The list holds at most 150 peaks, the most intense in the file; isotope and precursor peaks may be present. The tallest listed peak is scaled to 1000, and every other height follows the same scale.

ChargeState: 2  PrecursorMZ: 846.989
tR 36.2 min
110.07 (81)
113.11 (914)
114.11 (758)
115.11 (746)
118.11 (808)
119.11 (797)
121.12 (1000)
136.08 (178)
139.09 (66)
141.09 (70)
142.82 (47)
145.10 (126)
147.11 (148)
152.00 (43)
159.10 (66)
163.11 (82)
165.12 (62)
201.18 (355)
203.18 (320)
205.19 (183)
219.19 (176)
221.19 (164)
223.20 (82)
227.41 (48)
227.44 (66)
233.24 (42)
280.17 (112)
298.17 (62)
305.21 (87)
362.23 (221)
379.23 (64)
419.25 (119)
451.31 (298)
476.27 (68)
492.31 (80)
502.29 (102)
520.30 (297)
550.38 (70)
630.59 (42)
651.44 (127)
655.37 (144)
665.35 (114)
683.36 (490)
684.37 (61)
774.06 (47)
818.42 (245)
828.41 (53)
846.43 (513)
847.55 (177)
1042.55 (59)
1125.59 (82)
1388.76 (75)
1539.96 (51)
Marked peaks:
451.31  y1
550.38  y2
362.23  b1
419.25  b2
520.30  b3
683.36  b4
1042.55  b7
502.29  b3-H2O
665.35  b4-H2O
828.41  b5-H2O
1125.59  b8-H2O
492.31  a3
655.37  a4
280.17  int(PVT-H2O)
298.17  int(PVT)
136.08  imm. Y
305.21  cleaved tag
113.11  reporter ion
114.11  reporter ion
115.11  reporter ion
118.11  reporter ion
119.11  reporter ion
121.12  reporter ion
684.37  b4 isotope
Leading candidate: [iTRAQ8plex]-GGTYYPVTVK[iTRAQ8plex]
Estimated confidence: near certain, 99%
Mods: an iTRAQ 8-plex tag on the N-terminus and an iTRAQ 8-plex tag on K10; Formula: C65[13C]14H125N17[15N]2O21; Calculated monoisotopic mass: 1691.9708 Da; Cleavages seen: 7 of 9; Measured neutral mass: 1691.963 Da

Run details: The origin of the sample is Capra hircus. Sample conditions: strain: Anhui white goat; material: ovary; itraq mix: prepubertal and pubertal ovaries. Protein cleavage by trypsin. Run on Q Exactive HF.